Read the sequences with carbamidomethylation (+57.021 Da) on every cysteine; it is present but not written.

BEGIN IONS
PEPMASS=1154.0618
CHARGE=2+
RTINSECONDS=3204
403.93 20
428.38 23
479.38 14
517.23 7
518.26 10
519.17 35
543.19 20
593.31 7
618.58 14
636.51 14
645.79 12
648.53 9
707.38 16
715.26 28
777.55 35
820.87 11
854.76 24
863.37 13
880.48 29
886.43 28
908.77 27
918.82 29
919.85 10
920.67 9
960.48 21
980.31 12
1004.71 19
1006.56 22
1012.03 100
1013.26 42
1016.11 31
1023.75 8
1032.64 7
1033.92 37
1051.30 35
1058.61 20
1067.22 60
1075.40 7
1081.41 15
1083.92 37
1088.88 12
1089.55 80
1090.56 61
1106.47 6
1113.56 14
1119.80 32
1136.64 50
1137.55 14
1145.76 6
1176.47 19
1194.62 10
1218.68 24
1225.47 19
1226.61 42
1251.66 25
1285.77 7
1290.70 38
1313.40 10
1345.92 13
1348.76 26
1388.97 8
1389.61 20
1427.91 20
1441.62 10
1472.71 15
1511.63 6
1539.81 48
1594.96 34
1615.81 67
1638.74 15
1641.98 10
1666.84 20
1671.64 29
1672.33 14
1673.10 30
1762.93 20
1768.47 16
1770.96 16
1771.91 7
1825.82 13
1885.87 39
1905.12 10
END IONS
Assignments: none
Proposed sequence: unidentified
Measured neutral mass: 2306.109 Da

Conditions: The sample was taken from Cutibacterium granulosum DSM 20700. Digest: trypsin. Precursors were fragmented using CID; instrument: Orbitrap Fusion Lumos. Low-resolution MS/MS; allow 0.5 m/z on fragment masses.